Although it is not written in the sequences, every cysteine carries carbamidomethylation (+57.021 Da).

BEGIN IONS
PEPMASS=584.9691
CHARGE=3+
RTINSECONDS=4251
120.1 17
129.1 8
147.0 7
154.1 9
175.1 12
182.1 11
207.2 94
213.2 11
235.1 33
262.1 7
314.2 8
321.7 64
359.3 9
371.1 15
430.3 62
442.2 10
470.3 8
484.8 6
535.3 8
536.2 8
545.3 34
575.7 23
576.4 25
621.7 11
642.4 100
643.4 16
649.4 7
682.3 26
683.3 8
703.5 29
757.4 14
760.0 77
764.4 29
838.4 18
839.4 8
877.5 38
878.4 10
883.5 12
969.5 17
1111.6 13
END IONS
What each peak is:
- y1 +R, 175.1
- y3 +AL, 359.3
- y4 +A, 430.3
- y5 +D, 545.3
- y6 +P, 642.4
- y6++, 321.7
- y7 +D, 757.4
- y11++, 621.7
- y12++ +Y, 703.5
- y13++ +L, 760.0
- b2 +SF, 235.1
- b7, 883.5
- b7++, 442.2
- b9 +LD, 1111.6
- b5-H2O, 649.4
- b6-H2O, 764.4
- a2, 207.2
- y10-NH3++ or y10-H2O++, 535.3
- F immonium, 120.1
- y6 iso1, 643.4
What it could be:
1) SFLYRDTLDPDAALR [0.99]
Molecular formula: C78H121N21O25
Matched intensity: 71%
Bonds covered: 10 of 14
Protein: Metalloprotease TldD (tldD, A0A7Y7QUV5)
Measured neutral mass: 1751.885 Da
Order not fixed by the main ion series: S1-F2, R5-T7, A13-L14

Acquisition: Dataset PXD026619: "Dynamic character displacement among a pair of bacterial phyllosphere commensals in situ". The study's record names Rhizobium sp. Leaf68 and Sphingomonas sp. Leaf257. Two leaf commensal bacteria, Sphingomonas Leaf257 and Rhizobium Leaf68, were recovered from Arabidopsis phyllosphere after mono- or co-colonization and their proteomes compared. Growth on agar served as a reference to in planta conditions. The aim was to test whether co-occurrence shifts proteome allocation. Digestion enzyme: trypsin. Tandem mass spectra were obtained on Orbitrap Fusion by means of HCD fragmentation. The fragment scans are low resolution (about ±0.5 m/z).